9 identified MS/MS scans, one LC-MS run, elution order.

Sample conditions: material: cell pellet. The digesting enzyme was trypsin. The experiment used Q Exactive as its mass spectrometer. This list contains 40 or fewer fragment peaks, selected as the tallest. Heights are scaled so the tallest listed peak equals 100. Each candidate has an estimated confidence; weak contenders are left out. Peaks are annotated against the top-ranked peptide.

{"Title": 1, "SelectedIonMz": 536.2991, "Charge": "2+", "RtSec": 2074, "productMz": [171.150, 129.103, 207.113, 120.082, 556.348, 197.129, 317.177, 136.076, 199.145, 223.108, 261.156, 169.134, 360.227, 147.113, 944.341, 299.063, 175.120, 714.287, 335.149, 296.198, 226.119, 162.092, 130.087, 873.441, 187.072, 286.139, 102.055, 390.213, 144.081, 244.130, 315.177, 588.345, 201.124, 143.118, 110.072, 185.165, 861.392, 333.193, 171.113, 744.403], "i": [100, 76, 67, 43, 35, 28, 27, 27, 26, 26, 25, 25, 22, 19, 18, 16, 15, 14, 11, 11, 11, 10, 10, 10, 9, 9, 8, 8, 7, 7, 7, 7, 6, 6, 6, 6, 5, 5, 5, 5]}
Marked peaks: 147.113 [y1]; 261.156 [y2]; 360.227 [y3]; 556.348 [y5]; 744.403 [y7]; 873.441 [y8]; 199.145 [b2]; 129.103 [y1-H2O]; 130.087 [y1-NH3]; 244.130 [y2-NH3]; 171.150 [a2]; 286.139 [VEG internal]; 296.198 [PVV internal]; 102.055 [immonium E]
Shortlist:
- VVEGMPVVNK 0.99
Precursor error: +3.9 ppm
Neutral mass: 1070.584 Da

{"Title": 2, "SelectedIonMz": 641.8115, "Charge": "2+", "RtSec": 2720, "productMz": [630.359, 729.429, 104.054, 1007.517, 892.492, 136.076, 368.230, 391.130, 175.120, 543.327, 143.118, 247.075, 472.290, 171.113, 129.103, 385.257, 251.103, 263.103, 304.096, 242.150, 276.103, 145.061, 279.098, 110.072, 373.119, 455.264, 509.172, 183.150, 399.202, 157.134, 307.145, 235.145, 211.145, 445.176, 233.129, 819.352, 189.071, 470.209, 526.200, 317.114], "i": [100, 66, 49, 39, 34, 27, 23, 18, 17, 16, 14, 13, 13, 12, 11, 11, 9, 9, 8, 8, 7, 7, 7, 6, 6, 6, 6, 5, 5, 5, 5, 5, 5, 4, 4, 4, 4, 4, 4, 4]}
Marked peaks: 175.120 [y1]; 385.257 [y3]; 472.290 [y4]; 543.327 [y5]; 630.359 [y6]; 729.429 [y7]; 892.492 [y8]; 1007.517 [y9]; 145.061 [b2]; 276.103 [b3]; 391.130 [b4]; 368.230 [y3-NH3]; 455.264 [y4-NH3]; 373.119 [b4-H2O]; 183.150 [PL-CO internal]; 189.071 [GM internal]; 211.145 [PL internal]; 247.075 [MD internal]; 251.103 [DY-CO internal]; 279.098 [DY internal]; 304.096 [GMD internal]; 104.054 [immonium M]; 136.076 [immonium Y]
Shortlist:
- SGMDYVSASPLR 0.90
- AGM[Oxidation]DYVSASPLR 0.05
Precursor error: +4.8 ppm
Neutral mass: 1281.608 Da

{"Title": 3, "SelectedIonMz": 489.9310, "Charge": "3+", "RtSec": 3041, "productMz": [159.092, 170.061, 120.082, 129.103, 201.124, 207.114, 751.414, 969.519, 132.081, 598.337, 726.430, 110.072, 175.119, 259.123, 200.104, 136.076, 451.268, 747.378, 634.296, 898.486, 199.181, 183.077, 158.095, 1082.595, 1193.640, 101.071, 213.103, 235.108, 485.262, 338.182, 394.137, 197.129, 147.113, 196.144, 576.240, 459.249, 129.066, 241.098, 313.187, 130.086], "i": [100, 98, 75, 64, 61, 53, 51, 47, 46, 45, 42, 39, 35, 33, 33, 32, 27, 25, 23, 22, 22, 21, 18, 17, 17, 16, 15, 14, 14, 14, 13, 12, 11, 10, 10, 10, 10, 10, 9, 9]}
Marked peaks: 175.119 [y1]; 338.182 [y2]; 451.268 [y3]; 598.337 [y4]; 726.430 [y5]; 898.486 [y7]; 969.519 [y8]; 485.262 [y8(2+)]; 1082.595 [y9]; 158.095 [y1-NH3]; 1193.640 [y10-NH3]; 129.066 [AG internal]; 200.104 [AQ internal]; 313.187 [AQL internal]; 101.071 [immonium Q]; 120.082 [immonium F]; 136.076 [immonium Y]; 159.092 [immonium W]
Shortlist:
- WAQLAGDKFLYR 0.99
Precursor error: +2.8 ppm
Neutral mass: 1466.771 Da

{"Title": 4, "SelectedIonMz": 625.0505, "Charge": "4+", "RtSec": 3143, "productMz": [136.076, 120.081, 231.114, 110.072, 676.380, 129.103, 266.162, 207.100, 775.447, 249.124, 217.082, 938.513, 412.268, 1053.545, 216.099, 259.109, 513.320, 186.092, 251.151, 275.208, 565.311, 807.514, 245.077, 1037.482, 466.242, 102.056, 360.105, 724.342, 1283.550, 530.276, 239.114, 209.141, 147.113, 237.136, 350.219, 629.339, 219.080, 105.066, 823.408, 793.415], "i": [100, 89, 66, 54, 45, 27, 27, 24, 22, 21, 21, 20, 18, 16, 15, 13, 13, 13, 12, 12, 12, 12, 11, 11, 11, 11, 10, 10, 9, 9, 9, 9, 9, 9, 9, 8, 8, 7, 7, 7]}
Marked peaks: 147.113 [y1]; 275.208 [y2]; 412.268 [y3]; 513.320 [y4]; 676.380 [y5]; 775.447 [y6]; 938.513 [y7]; 1053.545 [y8]; 129.103 [y1-H2O]; 259.109 [b2-H2O]; 724.342 [b6-H2O]; 823.408 [b7-H2O]; 102.056 [a1]; 249.124 [a2]; 209.141 [HV-CO internal]; 216.099 [SQ internal]; 217.082 [DE-CO internal]; 237.136 [HV internal]; 239.114 [TH internal]; 245.077 [DE internal]; 251.151 [IH internal]; 266.162 [HK internal]; 350.219 [IHV internal]; 360.105 [DED internal]; 466.242 [SQIH internal]; 530.276 [YTHK internal]; 110.072 [immonium H]; 120.081 [immonium F]; 136.076 [immonium Y]
Shortlist:
- EFSQIHVIDEDMDYVYTHKK 0.90
Precursor error: +3.9 ppm
Neutral mass: 2496.173 Da

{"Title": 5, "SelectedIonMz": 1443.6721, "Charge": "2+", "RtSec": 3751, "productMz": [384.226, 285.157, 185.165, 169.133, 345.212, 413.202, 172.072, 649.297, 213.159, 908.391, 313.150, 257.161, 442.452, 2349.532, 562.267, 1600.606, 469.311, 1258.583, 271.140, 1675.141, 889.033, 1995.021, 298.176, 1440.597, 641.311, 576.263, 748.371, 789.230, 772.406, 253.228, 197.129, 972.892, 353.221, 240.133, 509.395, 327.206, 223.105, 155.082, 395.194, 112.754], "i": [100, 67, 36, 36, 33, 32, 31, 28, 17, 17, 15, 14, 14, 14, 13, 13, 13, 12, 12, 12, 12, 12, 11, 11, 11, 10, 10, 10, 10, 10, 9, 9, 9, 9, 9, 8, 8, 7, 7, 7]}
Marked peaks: 345.212 [y3]; 562.267 [y5]; 649.297 [y6]; 748.371 [y7]; 908.391 [y8]; 1440.597 [y13]; 1600.606 [y14]; 213.159 [b2]; 327.206 [b3]; 384.226 [b4]; 185.165 [a2]; 285.157 [ING internal]; 298.176 [PVT internal]; 413.202 [PVTD internal]; 576.263 [PVTDY internal]
Shortlist:
- VINGIPVTDYTLC[Carbamidomethyl]DSC[Carbamidomethyl]GLC[Carbamidomethyl]VSGC[Carbamidomethyl]PTK 0.90
Precursor error: +7.9 ppm
Neutral mass: 2885.330 Da

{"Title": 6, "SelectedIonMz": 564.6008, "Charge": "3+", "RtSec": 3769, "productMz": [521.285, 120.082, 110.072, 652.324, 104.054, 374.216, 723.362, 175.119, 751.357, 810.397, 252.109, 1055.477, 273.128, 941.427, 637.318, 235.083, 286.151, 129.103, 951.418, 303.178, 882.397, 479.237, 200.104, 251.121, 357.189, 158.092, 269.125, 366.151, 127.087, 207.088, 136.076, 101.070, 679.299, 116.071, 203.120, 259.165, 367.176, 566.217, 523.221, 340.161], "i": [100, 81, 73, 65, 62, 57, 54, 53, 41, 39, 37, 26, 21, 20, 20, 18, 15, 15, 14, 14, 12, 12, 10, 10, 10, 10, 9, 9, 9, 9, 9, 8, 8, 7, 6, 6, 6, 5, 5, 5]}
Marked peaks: 175.119 [y1]; 303.178 [y2]; 374.216 [y3]; 521.285 [y4]; 652.324 [y5]; 723.362 [y6]; 810.397 [y7]; 941.427 [y8]; 1055.477 [y9]; 273.128 [b2]; 637.318 [b5]; 751.357 [b6]; 882.397 [b7]; 158.092 [y1-NH3]; 286.151 [y2-NH3]; 357.189 [y3-NH3]; 367.176 [b6-H2O(2+)]; 951.418 [b8-H2O]; 200.104 [AQ internal]; 252.109 [NH internal]; 366.151 [NHN internal]; 479.237 [INHN internal]; 101.070 [immonium Q]; 104.054 [immonium M]; 110.072 [immonium H]; 120.082 [immonium F]
Shortlist:
- [Acetyl]-MVINHNMSAMFAQR 0.99
Precursor error: +3.8 ppm
Neutral mass: 1690.781 Da

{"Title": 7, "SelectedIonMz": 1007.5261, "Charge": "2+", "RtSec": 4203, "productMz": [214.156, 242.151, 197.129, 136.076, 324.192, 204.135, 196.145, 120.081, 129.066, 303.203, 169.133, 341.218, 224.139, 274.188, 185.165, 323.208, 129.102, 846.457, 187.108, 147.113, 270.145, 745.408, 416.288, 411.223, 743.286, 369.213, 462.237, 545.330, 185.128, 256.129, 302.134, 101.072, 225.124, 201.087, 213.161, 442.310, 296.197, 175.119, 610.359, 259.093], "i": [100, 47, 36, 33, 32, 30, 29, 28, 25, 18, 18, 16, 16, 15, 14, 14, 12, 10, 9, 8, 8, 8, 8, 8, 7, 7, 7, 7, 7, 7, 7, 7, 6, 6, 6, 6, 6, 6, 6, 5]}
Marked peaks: 147.113 [y1]; 204.135 [y2]; 303.203 [y3]; 416.288 [y4]; 545.330 [y5]; 745.408 [y7]; 846.457 [y8]; 242.151 [b2]; 341.218 [b3]; 129.102 [y1-H2O]; 187.108 [y2-NH3]; 224.139 [b2-H2O]; 225.124 [b2-NH3]; 323.208 [b3-H2O]; 324.192 [b3-NH3]; 411.223 [b4-NH3]; 610.359 [b6-H2O]; 101.072 [a1]; 214.156 [a2]; 185.165 [IV-CO internal]; 201.087 [AE internal]; 213.161 [IV internal]; 259.093 [EE internal]; 302.134 [TAE internal]; 136.076 [immonium Y]
Shortlist:
- QIVSSLVDYYTAEELVGK 0.99
Precursor error: +3.5 ppm
Neutral mass: 2013.038 Da

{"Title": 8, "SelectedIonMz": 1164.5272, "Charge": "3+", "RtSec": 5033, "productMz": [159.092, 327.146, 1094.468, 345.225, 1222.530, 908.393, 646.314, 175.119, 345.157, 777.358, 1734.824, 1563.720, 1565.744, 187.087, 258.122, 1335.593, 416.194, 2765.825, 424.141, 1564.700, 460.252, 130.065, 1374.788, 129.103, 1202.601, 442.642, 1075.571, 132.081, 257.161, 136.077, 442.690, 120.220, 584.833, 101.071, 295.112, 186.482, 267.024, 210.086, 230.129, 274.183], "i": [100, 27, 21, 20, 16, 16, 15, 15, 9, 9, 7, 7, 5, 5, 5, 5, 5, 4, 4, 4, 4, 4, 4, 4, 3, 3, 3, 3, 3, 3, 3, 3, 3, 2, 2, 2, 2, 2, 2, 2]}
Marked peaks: 175.119 [y1]; 274.183 [y2]; 345.225 [y3]; 460.252 [y4]; 646.314 [y6]; 777.358 [y7]; 908.393 [y8]; 1094.468 [y9]; 1222.530 [y10]; 1335.593 [y11]; 1563.720 [y13]; 345.157 [b3]; 416.194 [b4]; 257.161 [y2-NH3]; 327.146 [b3-H2O]; 230.129 [WA-CO internal]; 258.122 [WA internal]; 101.071 [immonium Q]; 159.092 [immonium W]
Shortlist:
- GTWAQDGGTLMNQC[Carbamidomethyl]THGIDLLQWMMGEDAVR 0.90
Precursor error: +2.0 ppm
Neutral mass: 3490.560 Da

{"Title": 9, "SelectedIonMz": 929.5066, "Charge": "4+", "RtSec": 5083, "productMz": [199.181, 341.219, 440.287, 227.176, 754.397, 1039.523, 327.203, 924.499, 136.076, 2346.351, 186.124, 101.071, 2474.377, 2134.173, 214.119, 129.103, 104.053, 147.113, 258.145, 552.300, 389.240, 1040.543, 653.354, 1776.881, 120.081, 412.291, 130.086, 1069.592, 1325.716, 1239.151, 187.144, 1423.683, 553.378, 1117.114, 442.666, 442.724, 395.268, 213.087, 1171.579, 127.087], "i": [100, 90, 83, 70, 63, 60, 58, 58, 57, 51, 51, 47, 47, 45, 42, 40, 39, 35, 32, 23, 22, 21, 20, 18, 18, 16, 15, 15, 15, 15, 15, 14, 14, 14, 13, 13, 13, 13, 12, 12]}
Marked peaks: 147.113 [y1]; 389.240 [y3]; 552.300 [y4]; 653.354 [y5]; 754.397 [y6]; 924.499 [y8]; 1039.523 [y9]; 227.176 [b2]; 341.219 [b3]; 440.287 [b4]; 553.378 [b5]; 2134.173 [b19]; 1117.114 [b20(2+)]; 2346.351 [b21]; 2474.377 [b22]; 129.103 [y1-H2O]; 130.086 [y1-NH3]; 258.145 [y2-H2O]; 1776.881 [y16-NH3]; 199.181 [a2]; 412.291 [a4]; 186.124 [NV-CO internal]; 213.087 [PD internal]; 214.119 [NV internal]; 327.203 [LNV internal]; 101.071 [immonium Q]; 104.053 [immonium M]; 136.076 [immonium Y]
Shortlist:
- LLNVLISTPDKDETILRPDVLQAMDGLTTYLEK 0.90
Precursor error: +4.6 ppm
Neutral mass: 3713.997 Da